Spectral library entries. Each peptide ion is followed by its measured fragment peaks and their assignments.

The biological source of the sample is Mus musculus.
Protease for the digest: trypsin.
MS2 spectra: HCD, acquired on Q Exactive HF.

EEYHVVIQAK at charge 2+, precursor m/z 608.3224
- 1056.611,239
- 884.576,233
- 870.436,200 b7
- 803.362,232
- 794.499,235
- 771.487,577
- 767.853,340
- 757.353,247 b6
- 754.458,155
- 739.335,236 b6-H2O
- 703.820,329
- 658.285,278 b5
- 657.432,545 y6
- 643.427,696
- 640.272,156 b5-H2O
- 624.821,174
- 602.638,172
- 599.812,394 prec-NH3²⁺
- 599.320,999 prec-H2O²⁺
- 598.982,251
- 593.824,161
- 589.313,159
- 579.978,169
- 575.241,284
- 572.826,193
- 572.337,316
- 559.214,269 b4
- 558.361,477 y5
- 551.951,199
- 551.621,227
- 544.363,370
- 543.804,154 y9²⁺
- 541.203,210 b4-H2O
- 528.816,257
- 527.785,278
- 513.210,162
- 479.283,251 y8²⁺
- 459.291,225 y4
- 444.211,151
- 442.787,199
- 416.298,185
- 397.748,501 y7²⁺
- 346.209,152 y3
- 331.125,372
- 301.310,179
- 301.129,153 YH internal
- 272.161,288
- 260.087,225
- 259.091,309 b2
- 242.150,201 IQ internal
- 231.098,151 a2
- 218.150,491 y2
- 217.179,713
- 201.123,246 y2-NH3
- 173.128,528
- 159.076,279
- 147.113,871 y1
- 136.076,333 imm(Y)
- 131.082,186
- 130.086,489 y1-NH3
- 129.102,926 y1-H2O
- 110.072,567 imm(H)
- 102.055,163 a1
- 101.071,341 imm(Q)
Match probability: 99%

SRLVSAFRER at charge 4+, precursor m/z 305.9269
- 702.600,17
- 662.337,15
- 661.345,53 y5-NH3
- 609.295,48
- 592.297,26
- 590.305,171 y4-NH3
- 565.308,24
- 563.293,24
- 547.299,28
- 462.245,22 SAFR internal
- 456.290,27 b4
- 443.235,64 y3-NH3
- 432.740,57 y7²⁺
- 428.299,35 a4
- 402.740,15
- 392.725,45
- 388.197,31
- 383.203,999 y6²⁺
- 378.892,16
- 378.727,51
- 374.694,37 y6-NH3²⁺
- 374.198,29 y6-H2O²⁺
- 365.685,26
- 357.224,373 b3
- 357.175,20
- 342.202,22
- 341.267,23
- 339.687,178 y5²⁺
- 331.175,22 y5-NH3²⁺
- 329.229,169 a3
- 328.204,25
- 314.205,15
- 304.167,153
- 301.320,81
- 287.908,16
- 287.148,30
- 270.193,19 RL internal
- 264.906,16
- 253.166,18
- 244.140,499 b2
- 244.111,15
- 227.201,52
- 227.114,385 b2-NH3
- 226.131,17 b2-H2O
- 219.663,19
- 214.653,201
- 209.103,36
- 191.118,20
- 185.165,15
- 185.092,22
- 175.119,158 y1
- 159.077,70 SA internal
- 158.093,18 y1-NH3
- 147.113,42
- 138.066,24
- 131.082,218 SA-CO internal
- 130.087,31
- 129.102,55
- 120.081,187 imm(F)
- 115.087,26
- 113.071,16
- 112.087,51 imm(R-NH3)
- 110.072,35
- 101.071,16
Match probability: 99%